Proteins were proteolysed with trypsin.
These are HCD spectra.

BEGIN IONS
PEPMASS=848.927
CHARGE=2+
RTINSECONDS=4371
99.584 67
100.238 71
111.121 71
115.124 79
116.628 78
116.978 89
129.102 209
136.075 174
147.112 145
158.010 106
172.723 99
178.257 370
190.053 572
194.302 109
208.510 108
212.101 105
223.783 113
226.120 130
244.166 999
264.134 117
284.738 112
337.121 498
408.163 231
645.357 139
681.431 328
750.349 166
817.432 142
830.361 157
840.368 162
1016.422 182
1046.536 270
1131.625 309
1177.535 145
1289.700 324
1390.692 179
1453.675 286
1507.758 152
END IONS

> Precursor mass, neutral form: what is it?
Mass (neutral) 1695.839 Da, computed as (m/z − 1.00728) × 2.

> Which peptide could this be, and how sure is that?
(ac)-M(ox)FASAGQQHPQIVPK [0.99]

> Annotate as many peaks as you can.
y1-H2O at 129.102, y1 at 147.112, b1 at 190.053, internal PQ at 226.120, y2 at 244.166, b2 at 337.121, b3 at 408.163, y12++ at 645.357, y6 at 681.431, b9 at 1016.422, y10 at 1131.625, b11-CH4SO at 1177.535, y12 at 1289.700, b13 at 1453.675

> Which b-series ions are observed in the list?
b1, b2, b3, b9 and b13.

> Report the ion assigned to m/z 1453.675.
The signal at m/z 1453.675 is annotated b13: the first 13 residues (MFASAGQQHPQIV), charge 1+.

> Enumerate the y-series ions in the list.
y1, y2, y6, y10 and y12.